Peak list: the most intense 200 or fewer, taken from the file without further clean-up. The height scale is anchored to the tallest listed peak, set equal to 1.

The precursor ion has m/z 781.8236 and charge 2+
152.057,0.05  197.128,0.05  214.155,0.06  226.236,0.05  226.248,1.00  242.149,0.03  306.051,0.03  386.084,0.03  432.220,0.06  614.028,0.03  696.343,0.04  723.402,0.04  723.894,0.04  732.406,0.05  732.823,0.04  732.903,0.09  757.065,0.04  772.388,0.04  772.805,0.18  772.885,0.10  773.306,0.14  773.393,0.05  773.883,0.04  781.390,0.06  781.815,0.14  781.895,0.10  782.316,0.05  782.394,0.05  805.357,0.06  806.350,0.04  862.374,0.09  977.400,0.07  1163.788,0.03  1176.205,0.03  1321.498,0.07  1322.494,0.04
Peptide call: QINDDDGPM(+15.99)EEQR
Probability correct: 0.90
Modifications: oxidation on M9
Molecular formula: C60H95N19O28S
Matched intensity: 16%
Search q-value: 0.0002
Order taken from the database: Q1-I2, N3-D5, P8-E10, E11-R13
Fragment matches: 214.16 is a(2) | 242.15 is b(2) | 432.22 is y(3) | 805.36 is y(6) | 862.37 is y(7) | 977.40 is y(8) | 1321.50 is y(11) | 1322.49 is y(11) isotope

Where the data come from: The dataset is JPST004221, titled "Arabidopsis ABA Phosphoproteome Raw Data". Sampled organism(s): Arabidopsis thaliana. The sample: strain: Col-0; genotype: wild type; material: root; treatment: abscisic acid (ABA); dose: 50 µM; time: 0 min; extract: phosphopeptide enrichment (HAMMOC). Digestion was done with trypsin. Acquired on Q Exactive with HCD.